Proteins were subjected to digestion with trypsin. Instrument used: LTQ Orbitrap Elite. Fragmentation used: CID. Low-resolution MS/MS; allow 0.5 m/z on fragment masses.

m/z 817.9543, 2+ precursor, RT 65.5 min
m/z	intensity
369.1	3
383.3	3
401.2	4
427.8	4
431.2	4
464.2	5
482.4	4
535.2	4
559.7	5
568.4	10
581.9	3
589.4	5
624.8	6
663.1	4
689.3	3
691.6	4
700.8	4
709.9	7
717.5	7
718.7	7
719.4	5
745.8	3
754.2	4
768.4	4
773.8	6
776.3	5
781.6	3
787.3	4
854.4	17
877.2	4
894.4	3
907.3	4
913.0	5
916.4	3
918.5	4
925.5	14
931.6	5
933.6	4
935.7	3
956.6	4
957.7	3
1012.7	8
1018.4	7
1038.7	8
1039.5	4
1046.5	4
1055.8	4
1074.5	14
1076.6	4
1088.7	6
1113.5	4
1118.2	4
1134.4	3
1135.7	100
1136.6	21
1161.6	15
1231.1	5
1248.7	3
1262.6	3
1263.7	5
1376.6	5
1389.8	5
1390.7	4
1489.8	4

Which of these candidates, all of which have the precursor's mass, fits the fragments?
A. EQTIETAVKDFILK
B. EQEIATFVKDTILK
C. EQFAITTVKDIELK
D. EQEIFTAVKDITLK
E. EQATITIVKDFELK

Final answer: B, EQEIATFVKDTILK. Matched b and y ions stand at 5 for A, 12 for B, 6 for C, 10 for D and 1 for E.

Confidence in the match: high, 99%
Fragment matches:
369.1 → b3-H2O
568.4 → y10^2+
589.4 → y5
717.5 → y6
918.5 → b8
1046.5 → b9
1135.7 → y10
1136.6 → y10 isotope
1161.6 → b10
1248.7 → y11
1262.6 → b11